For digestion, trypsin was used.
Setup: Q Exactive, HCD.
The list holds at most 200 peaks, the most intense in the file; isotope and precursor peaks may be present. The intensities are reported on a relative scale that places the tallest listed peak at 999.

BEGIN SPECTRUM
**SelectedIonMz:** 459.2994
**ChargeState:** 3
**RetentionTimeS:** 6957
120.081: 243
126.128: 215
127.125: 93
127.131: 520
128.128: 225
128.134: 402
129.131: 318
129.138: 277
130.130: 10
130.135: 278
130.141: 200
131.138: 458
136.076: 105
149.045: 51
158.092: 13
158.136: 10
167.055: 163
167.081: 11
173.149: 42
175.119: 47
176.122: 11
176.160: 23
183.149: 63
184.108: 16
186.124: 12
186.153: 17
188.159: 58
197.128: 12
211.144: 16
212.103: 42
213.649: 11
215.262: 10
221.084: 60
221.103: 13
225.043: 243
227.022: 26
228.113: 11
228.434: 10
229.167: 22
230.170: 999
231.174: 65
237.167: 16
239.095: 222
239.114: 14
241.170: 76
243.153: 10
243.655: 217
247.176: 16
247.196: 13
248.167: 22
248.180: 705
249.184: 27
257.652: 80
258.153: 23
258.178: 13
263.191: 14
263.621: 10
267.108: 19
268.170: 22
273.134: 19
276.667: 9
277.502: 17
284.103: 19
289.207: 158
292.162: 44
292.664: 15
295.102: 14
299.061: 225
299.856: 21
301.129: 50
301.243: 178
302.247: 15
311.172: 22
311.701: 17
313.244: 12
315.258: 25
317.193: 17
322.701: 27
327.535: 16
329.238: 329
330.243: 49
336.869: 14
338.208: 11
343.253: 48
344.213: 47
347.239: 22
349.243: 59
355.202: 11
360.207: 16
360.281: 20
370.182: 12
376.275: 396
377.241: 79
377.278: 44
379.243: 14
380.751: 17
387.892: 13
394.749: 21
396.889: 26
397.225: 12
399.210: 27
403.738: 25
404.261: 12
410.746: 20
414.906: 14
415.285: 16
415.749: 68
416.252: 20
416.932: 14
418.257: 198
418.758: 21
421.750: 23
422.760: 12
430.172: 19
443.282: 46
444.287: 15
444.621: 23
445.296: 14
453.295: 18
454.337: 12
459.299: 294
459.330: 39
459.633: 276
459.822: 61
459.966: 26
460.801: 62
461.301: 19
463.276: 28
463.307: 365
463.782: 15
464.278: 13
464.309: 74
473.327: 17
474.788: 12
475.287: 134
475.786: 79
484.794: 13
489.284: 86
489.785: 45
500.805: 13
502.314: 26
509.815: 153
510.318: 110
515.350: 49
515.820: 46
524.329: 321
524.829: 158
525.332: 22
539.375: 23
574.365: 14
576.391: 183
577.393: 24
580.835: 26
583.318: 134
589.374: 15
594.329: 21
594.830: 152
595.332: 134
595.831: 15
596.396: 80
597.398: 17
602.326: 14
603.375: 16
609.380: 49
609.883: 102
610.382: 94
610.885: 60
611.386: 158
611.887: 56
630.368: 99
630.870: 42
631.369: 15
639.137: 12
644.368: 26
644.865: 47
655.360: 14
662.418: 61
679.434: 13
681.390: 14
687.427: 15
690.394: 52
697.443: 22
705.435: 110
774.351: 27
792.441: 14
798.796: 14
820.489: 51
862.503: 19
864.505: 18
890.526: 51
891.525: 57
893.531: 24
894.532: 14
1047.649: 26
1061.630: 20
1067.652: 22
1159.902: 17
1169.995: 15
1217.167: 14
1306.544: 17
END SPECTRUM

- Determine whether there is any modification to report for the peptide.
  Affirmative: a TMT 6/10/11-plex tag on the N-terminus and a TMT 6/10/11-plex tag on K8.

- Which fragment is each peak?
  120.081 -> imm F | 126.128 -> reporter | 127.125 -> reporter | 127.131 -> reporter | 128.128 -> reporter | 128.134 -> reporter | 129.131 -> reporter | 129.138 -> reporter | 130.130 -> reporter | 130.135 -> reporter | 130.141 -> reporter | 131.138 -> reporter | 230.170 -> tag ion | 231.174 -> tag ion M+1 | 258.178 -> y2-17^2 | 301.243 -> a1 | 302.247 -> a1 M+1 | 329.238 -> b1 | 330.243 -> b1 M+1 | 376.275 -> y1 | 377.278 -> y1 M+1 | 410.746 -> y5-17^2 | 453.295 -> prec-18^3 | 459.299 -> prec^3 | 459.633 -> prec^3 M+1 | 459.966 -> prec^3 M+2 | 500.805 -> b7^2 | 515.350 -> y2-17 | 515.820 -> y7-17^2 | 524.329 -> y7^2 | 524.829 -> y7^2 M+1 | 525.332 -> y7^2 M+2 | 539.375 -> b3 | 596.396 -> b4 | 597.398 -> b4 M+1 | 662.418 -> y3-17 | 697.443 -> b5 | 820.489 -> y5-17 | 1047.649 -> y7

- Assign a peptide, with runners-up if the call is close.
  (tmt)-VPLGTFRK(tmt) [high, 98%]